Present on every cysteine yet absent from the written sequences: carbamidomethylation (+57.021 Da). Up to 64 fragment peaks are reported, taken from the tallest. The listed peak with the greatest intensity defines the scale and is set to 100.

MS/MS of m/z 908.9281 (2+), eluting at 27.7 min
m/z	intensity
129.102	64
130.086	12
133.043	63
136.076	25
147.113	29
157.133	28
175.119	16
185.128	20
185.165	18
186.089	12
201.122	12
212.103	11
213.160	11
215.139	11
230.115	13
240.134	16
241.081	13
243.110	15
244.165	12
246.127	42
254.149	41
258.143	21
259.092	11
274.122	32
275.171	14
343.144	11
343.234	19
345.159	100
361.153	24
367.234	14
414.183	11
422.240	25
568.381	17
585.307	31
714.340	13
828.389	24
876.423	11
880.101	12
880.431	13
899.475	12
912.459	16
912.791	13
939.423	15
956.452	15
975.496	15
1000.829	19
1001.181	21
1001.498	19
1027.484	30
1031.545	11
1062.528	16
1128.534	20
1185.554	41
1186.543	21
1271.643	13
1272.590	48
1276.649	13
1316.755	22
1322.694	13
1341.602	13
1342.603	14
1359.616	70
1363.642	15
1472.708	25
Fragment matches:
147.113  y1
275.171  y2
422.240  y3
585.307  y4
714.340  y5
828.389  y6
956.452  y7
1027.484  y8
1128.534  y9
1185.554  y10
1272.590  y11
1359.616  y12
1472.708  y13
185.128  b2
345.159  b3
129.102  y1-H2O
130.086  y1-NH3
258.143  y2-NH3
939.423  y7-NH3
1341.602  y12-H2O
157.133  a2
201.122  internal LS
212.103  internal GTA-H2O
230.115  internal GTA
243.110  internal QN
246.127  internal IC-CO
274.122  internal IC
343.144  internal CLS-H2O
361.153  internal CLS
133.043  Imm-C(cam)
136.076  Imm-Y
1342.603  y12-H2O iso1
Best candidate: AICLSSGTAQNEYFQK
Confidence: almost certain
Molecular formula: C78H121N21O27S
Mass error: -2.5 ppm
Intensity explained: 65%
Bond coverage: 14 of 15
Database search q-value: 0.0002
Stretches of unproven order: A1-I2

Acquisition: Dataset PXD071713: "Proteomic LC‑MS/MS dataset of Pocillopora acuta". The biological source of the sample is Pocillopora acuta. The proteins were cleaved with trypsin. The measurements used Q Exactive HF as the mass spectrometer and HCD for fragmentation.